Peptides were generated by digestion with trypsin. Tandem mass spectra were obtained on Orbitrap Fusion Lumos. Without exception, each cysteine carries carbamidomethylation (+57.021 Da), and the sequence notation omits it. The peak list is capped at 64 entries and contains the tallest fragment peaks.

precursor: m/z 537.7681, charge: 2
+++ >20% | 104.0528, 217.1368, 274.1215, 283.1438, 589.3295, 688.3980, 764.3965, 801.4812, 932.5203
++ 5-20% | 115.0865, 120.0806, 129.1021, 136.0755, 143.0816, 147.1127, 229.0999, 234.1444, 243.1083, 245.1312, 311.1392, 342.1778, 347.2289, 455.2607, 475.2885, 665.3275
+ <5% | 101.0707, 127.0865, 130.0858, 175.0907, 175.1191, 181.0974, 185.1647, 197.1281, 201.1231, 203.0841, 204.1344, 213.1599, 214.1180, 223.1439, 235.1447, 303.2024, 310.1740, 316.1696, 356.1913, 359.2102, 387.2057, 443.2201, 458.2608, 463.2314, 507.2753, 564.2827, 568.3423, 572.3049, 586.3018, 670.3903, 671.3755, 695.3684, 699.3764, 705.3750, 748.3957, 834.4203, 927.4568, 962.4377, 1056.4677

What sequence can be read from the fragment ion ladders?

Precursor neutral mass is 1073.522 Da (m/z 537.7681, charge state 2+).

The y ladder begins at 19.018 (water plus a proton) and is read from the C-terminus:
y1 147.1127: +128.0949 = K
y2 204.1344: +57.0217 = G
y3 303.2024: +99.0680 = V
y4 463.2314: +160.0290 = C(+57.02)
y5 564.2827: +101.0513 = T
y6 665.3275: +101.0448 = T
y7 764.3965: +99.0690 = V
y8 927.4568: +163.0603 = Y
Going from the last y ion to the whole peptide (MH+): 147.07 = F

The peptide matched here is FYVTTCVGK; its mass is calculated as 1073.522 Da.

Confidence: 99%
Identified fragments: y1 = 147.1127, y2 = 204.1344, y3 = 303.2024, y4 = 463.2314, y5 = 564.2827, y6 = 665.3275, y7 = 764.3965, y8 = 927.4568, b2 = 311.1392, y1-H2O = 129.1021, y1-NH3 = 130.0858, a2 = 283.1438, Imm-F = 120.0806, Imm-Y = 136.0755